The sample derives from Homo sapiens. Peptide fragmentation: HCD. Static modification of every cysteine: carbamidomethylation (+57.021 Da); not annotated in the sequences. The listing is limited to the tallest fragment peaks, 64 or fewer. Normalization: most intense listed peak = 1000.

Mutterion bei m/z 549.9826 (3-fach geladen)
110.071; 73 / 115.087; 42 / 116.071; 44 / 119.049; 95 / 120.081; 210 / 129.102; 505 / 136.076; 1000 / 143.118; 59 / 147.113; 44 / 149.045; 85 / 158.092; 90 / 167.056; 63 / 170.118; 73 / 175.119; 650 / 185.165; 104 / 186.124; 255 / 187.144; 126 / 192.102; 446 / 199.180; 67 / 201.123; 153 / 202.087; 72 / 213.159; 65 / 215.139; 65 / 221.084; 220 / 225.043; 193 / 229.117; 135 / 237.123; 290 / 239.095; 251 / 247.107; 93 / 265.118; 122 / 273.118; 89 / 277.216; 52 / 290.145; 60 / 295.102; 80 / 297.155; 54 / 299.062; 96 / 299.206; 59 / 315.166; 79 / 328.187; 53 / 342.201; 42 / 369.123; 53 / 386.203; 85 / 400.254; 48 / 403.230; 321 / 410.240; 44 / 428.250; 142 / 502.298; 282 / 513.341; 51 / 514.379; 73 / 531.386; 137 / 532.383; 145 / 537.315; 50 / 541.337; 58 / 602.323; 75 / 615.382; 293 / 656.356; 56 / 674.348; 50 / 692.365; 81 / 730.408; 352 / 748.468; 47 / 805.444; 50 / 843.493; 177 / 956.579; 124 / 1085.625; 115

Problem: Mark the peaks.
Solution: 175.119 y1+, 290.145 y2+, 403.230 y3+, 502.298 y4+, 615.382 y5+, 730.408 y6+, 843.493 y7+, 956.579 y8+, 1085.625 y9+, 265.118 b2+, 692.365 b6+, 805.444 b7+, 158.092 y1-NH3+, 273.118 y2-NH3+, 386.203 y3-NH3+, 247.107 b2-H2O+, 674.348 b6-H2O+, 237.123 a2+, 185.165 int LV-CO, 186.124 int GK, 187.144 int TI-CO, 201.123 int ID-CO, 213.159 int LV, 215.139 int TI, 229.117 int ID, 297.155 int GKE-H2O, 299.206 int IGK, 315.166 int GKE, 328.187 int DLV, 342.201 int IID, 400.254 int TIGK, 428.250 int IGKE, 136.076 Y immonium

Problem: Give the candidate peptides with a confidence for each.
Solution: YTIGKEIIDLVLDR, confident, 99%

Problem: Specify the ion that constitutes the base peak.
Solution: m/z 136.076 is assigned as Y immonium, that is, the immonium ion of tyrosine.